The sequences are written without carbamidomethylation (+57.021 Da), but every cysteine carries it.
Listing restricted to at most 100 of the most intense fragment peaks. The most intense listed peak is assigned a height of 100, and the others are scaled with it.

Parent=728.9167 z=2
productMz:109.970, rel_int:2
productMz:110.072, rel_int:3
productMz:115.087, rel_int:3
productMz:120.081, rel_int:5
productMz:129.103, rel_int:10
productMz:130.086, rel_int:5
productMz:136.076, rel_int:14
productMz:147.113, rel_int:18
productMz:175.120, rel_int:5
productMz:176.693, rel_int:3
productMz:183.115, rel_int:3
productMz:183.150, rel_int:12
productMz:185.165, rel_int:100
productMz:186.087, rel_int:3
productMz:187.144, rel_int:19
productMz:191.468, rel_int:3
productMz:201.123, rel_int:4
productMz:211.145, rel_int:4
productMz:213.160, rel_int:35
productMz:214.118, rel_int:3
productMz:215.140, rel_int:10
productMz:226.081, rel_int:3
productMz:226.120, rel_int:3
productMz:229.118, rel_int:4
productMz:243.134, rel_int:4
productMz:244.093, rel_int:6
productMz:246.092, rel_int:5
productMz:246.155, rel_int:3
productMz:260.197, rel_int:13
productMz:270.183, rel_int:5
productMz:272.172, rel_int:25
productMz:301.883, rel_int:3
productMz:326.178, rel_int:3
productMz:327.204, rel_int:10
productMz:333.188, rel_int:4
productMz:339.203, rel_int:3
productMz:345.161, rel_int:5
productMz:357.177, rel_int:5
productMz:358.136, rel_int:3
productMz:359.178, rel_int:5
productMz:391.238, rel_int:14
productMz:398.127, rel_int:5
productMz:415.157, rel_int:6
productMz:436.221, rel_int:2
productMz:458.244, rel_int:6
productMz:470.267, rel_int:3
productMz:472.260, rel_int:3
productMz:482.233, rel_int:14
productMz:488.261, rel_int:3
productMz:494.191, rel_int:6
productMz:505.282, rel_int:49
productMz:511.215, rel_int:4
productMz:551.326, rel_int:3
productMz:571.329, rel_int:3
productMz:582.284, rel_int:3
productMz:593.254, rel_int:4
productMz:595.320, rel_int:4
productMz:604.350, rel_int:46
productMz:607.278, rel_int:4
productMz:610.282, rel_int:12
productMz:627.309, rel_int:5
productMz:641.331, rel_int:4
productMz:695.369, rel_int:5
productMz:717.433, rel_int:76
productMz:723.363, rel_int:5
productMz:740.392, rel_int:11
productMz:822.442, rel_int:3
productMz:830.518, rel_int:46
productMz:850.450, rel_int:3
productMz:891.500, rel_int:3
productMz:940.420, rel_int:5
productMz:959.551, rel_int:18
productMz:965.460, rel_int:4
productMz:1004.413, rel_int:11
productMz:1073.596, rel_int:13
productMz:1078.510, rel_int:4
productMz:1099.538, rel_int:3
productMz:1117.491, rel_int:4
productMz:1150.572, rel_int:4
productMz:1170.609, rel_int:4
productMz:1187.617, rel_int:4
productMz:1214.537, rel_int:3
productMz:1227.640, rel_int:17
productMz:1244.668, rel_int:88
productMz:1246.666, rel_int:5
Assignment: LVGNNEILVNMIK (firm, 99%)
Chemical formula: C64H113N17O19S
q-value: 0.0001
Annotation: 129.103 y1-18; 130.086 y1-17; 147.113 y1; 185.165 a2; 213.160 b2; 214.118 internal-VN; 215.140 internal-EI-28; 226.081 internal-NE-18; 243.134 internal-EI; 244.093 internal-NE; 246.092 internal-NM; 260.197 y2; 270.183 b3; 327.204 internal-LVN; 345.161 internal-VNM; 357.177 internal-NEI; 358.136 internal-NNE; 359.178 internal-NMI; 391.238 y3; 415.157 internal-GNNE; 458.244 internal-LVNM; 505.282 y4; 604.350 y5; 610.282 b6-17; 627.309 b6; 717.433 y6; 723.363 b7-17; 740.392 b7; 830.518 y7; 1073.596 y9; 1227.640 y11-17; 1244.668 y11

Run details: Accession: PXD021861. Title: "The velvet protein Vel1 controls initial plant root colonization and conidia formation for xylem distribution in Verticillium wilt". Source species: Verticillium dahliae JR2. The proteins had been digested by trypsin. Data acquired on Q Exactive HF. Processing: isotope clusters collapsed and converted to charge 1; other peaks left as measured.